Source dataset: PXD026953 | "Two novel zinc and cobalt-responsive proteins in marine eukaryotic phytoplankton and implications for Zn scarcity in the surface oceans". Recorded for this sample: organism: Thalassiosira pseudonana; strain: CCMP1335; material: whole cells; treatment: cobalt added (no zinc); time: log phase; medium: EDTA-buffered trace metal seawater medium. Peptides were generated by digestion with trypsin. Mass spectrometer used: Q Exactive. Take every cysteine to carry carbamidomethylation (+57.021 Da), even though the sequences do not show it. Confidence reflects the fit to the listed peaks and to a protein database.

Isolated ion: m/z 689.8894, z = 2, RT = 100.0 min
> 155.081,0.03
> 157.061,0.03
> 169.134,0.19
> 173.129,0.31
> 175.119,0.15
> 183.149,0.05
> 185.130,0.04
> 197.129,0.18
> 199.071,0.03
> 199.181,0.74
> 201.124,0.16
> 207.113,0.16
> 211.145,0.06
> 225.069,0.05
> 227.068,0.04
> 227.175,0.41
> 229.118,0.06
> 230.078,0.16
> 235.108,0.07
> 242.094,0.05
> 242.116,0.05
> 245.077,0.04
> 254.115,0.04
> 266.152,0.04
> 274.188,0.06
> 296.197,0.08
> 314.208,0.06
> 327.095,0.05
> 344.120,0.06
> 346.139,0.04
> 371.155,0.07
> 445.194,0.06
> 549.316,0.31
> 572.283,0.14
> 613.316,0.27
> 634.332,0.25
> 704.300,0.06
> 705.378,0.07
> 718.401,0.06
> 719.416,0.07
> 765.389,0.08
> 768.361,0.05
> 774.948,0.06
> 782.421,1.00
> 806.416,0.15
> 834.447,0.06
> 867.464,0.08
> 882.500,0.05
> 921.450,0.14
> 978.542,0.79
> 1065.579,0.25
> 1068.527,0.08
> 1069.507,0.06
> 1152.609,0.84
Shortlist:
* LLSSPVPLFYSR	confident, 99%
Mods: none; Error: -1.0 ppm; Explained intensity: 64%; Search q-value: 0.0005; Measured neutral mass: 1377.764 Da
Matched peaks:
m/z 169.134: internal PV-28
m/z 173.129: internal LS-28
m/z 175.119: y1
m/z 183.149: internal PL-28
m/z 197.129: internal PV
m/z 199.181: a2
m/z 201.124: internal LS
m/z 211.145: internal PL
m/z 227.175: b2
m/z 296.197: b3-18
m/z 314.208: b3
m/z 572.283: y4
m/z 765.389: y6-17
m/z 782.421: y6
m/z 978.542: y8
m/z 1065.579: y9
m/z 1152.609: y10